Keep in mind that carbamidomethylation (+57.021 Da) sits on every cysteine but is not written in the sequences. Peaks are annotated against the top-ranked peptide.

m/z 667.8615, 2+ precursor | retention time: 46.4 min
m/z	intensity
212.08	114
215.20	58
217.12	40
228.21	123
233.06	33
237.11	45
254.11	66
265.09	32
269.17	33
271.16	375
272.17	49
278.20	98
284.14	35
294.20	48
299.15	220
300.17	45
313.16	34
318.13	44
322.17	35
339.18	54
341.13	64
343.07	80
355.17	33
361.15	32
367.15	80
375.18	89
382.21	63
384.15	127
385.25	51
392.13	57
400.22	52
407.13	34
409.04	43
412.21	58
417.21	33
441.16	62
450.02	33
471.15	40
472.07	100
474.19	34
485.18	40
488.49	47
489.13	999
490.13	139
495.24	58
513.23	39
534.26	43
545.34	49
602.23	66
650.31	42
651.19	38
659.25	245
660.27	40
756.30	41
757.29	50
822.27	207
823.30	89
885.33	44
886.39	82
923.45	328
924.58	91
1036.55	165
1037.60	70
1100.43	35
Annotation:
| m/z | ion |
|---|---|
| 489.13 | y4 |
| 271.16 | a4 |
| 923.45 | y8 |
| 659.25 | y6 |
| 299.15 | b4 |
| 822.27 | y7 |
| 1036.55 | y9 |
| 490.13 | y4 M+1 |
| 384.15 | a5 |
| 472.07 | y4-NH3 |
| 278.20 | y2 |
| 924.58 | y8 M+1 |
| 375.18 | y3-NH3 |
| 823.30 | y7 M+1 |
| 1037.60 | y9 M+1 |
| 602.23 | y5 |
| 495.24 | b6-H2O |
| 412.21 | b5 |
| 392.13 | y3 |
| 660.27 | y6 M+1 |
| 471.15 | y4-H2O |
| 513.23 | b6 |
Candidates:
  AGGLLTYGIPNMK (confidence 99%)
PTMs: none
Formula: C60H99N15O17S
Mass error: +1.5 ppm
Share of listed intensity explained: 64%
Bonds covered: 8 of 12
Protein: Glutamate synthase [NADPH] small chain (gltB, O34399)
Protein's organism: Bacillus subtilis
Neutral mass: 1333.708 Da

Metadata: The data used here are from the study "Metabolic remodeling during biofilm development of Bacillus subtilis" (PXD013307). The specimen is from Bacillus subtilis subsp. subtilis NCIB 3610 = ATCC 6051 = DSM 10. Experimental condition: strain: NCIB 3610; material: pellicle biofilm cells; time: 28 h. Proteolysis was carried out with trypsin. The method of fragmentation was HCD. Fragments were measured at unit resolution, so match them within 0.5 m/z.